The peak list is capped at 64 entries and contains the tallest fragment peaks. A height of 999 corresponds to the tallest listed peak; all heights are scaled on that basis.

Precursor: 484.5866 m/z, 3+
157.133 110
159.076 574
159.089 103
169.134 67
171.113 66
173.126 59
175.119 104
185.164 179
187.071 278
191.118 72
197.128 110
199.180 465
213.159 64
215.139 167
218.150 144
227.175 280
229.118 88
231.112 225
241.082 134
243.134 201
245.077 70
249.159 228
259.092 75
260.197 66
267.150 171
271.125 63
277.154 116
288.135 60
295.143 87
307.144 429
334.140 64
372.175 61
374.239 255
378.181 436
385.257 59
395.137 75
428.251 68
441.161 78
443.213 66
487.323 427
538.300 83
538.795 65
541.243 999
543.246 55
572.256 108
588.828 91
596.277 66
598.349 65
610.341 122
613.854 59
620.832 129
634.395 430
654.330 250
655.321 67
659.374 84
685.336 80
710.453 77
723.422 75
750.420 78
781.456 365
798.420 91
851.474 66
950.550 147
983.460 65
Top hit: LLLEEEAIYAC[+57.0215]K
Chance of being right: 0.99
Calculated mass: 1450.7378 Da
Precursor error: +0.1 ppm
Explained intensity: 33%
Bond coverage: 7 of 11
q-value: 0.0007
From protein: UTP--glucose-1-phosphate uridylyltransferase (galF, O67602)
Residues whose order the peaks leave open: L3-E4, E6-A7, C11-K12
Marked peaks:
157.133 110 unassigned
159.076 574 unassigned
159.089 103 unassigned
169.134 67 unassigned
171.113 66 unassigned
173.126 59 unassigned
175.119 104 unassigned
185.164 179 unassigned
187.071 278 unassigned
191.118 72 unassigned
197.128 110 unassigned
199.180 465 a2
213.159 64 unassigned
215.139 167 unassigned
218.150 144 unassigned
227.175 280 b2
229.118 88 unassigned
231.112 225 unassigned
241.082 134 unassigned
243.134 201 unassigned
245.077 70 unassigned
249.159 228 unassigned
259.092 75 unassigned
260.197 66 unassigned
267.150 171 unassigned
271.125 63 y4++
277.154 116 unassigned
288.135 60 unassigned
295.143 87 unassigned
307.144 429 y2
334.140 64 unassigned
372.175 61 internal LEE
374.239 255 unassigned
378.181 436 y3
385.257 59 unassigned
395.137 75 internal YAC[+57.0215]
428.251 68 unassigned
441.161 78 unassigned
443.213 66 internal EEAI
487.323 427 unassigned
538.300 83 unassigned
538.795 65 unassigned
541.243 999 y4
543.246 55 unassigned
572.256 108 unassigned
588.828 91 unassigned
596.277 66 unassigned
598.349 65 b5
610.341 122 unassigned
613.854 59 unassigned
620.832 129 unassigned
634.395 430 unassigned
654.330 250 y5
655.321 67 unassigned
659.374 84 unassigned
685.336 80 unassigned
710.453 77 unassigned
723.422 75 unassigned
750.420 78 unassigned
781.456 365 unassigned
798.420 91 b7
851.474 66 unassigned
950.550 147 unassigned
983.460 65 y8

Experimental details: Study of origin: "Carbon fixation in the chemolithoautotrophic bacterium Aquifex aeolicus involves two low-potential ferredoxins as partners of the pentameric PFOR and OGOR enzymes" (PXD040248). Sample from Aquifex aeolicus. Cells lysed, total soluble and membrane proteins solubilised in 5% SDS, trypsin digested on S-Trap micro columns; nano-LC C18 (EASY-spray) on Q Exactive Plus, top-10 data-dependent acquisition, Proteome Discoverer/Sequest search. The peptides result from digestion with trypsin. Tandem mass spectra were obtained by HCD.